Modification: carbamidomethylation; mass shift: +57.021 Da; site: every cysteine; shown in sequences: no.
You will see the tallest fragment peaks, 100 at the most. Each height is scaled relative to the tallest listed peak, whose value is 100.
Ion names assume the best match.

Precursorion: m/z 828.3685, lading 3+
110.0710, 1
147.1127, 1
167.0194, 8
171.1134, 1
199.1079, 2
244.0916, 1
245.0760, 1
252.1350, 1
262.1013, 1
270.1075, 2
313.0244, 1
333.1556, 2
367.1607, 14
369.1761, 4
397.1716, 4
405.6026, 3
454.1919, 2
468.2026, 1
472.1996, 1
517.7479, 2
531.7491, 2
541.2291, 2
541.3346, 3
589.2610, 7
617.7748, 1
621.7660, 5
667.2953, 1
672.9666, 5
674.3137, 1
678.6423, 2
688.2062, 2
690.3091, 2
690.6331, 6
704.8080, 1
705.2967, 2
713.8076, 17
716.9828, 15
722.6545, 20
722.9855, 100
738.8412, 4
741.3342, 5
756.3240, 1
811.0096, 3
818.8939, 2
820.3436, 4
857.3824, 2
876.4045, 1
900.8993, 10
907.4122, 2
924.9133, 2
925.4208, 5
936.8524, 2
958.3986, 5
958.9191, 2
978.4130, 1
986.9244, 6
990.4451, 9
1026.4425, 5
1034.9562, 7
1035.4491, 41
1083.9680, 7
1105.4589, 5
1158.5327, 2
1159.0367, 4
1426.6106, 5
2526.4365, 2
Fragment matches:
immonium H: 110.0710
y2-H2O: 244.0916
y2-NH3: 245.0760
int(PPG): 252.1350
y2: 262.1013
int(PGD): 270.1075
int(PPGD): 367.1607
b4-NH3: 397.1716
int(PPGDS): 454.1919
int(PPGDSS): 541.2291
y11++: 621.7660
y13-H2O++: 704.8080
y13-NH3++: 705.2967
y13++: 713.8076
y21+++: 722.9855
y16++: 857.3824
y17++: 900.8993
y19-NH3++: 978.4130
y19++: 986.9244
y9: 990.4451
y20-H2O++: 1026.4425
y20++: 1035.4491
y21++: 1083.9680
y10: 1105.4589
y13: 1426.6106
Match: QSTPPGDSSSLPSHN[+0.9840]GLEKEDGQD 90%
Error: +4.2 ppm
Order not shown by the fragments: Q1-T3, G6-D7, S9-L11, P12-S13, G16-G22, Q23-D24

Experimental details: The sample was taken from Homo sapiens. Ion dissociation was performed by HCD.